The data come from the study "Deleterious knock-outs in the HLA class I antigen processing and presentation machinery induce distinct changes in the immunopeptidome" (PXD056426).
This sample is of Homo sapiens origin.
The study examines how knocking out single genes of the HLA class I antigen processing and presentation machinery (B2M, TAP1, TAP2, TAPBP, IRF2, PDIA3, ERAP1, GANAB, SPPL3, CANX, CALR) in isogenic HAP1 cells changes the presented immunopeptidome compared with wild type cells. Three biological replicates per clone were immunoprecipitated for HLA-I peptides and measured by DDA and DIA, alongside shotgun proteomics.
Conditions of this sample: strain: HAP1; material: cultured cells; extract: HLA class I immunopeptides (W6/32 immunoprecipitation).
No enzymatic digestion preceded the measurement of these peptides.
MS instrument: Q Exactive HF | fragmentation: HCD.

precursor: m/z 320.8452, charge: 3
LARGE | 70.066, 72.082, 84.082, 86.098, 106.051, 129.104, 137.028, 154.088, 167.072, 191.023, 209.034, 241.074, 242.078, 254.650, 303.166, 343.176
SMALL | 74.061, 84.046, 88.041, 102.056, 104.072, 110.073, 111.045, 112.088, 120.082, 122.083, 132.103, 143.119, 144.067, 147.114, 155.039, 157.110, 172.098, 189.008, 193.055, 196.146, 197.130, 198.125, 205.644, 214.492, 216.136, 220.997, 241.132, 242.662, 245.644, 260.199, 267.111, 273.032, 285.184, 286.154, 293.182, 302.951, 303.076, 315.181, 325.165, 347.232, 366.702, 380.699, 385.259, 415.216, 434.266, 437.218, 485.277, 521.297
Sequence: REGPSSSKL 0.99
PTMs: none | Elemental formula: C39H69N13O15 | Mass error: +10.6 ppm | Explained intensity: 46% | From protein: Protein deacetylase HDAC6 (HDAC6, Q9UBN7) | Species: Homo sapiens | Precursor neutral mass: 959.514 Da
Labelled peaks:
132.103,y1
260.199,y2
347.232,y3
434.266,y4
521.297,y5
286.154,b2
343.176,b3
415.216,b8++
325.165,b3-H2O
315.181,a3
303.166,int(SSK)
70.066,immonium P
84.046,immonium E-H2O
84.082,immonium K-NH3
86.098,immonium L/I
102.056,immonium E
112.088,immonium R-NH3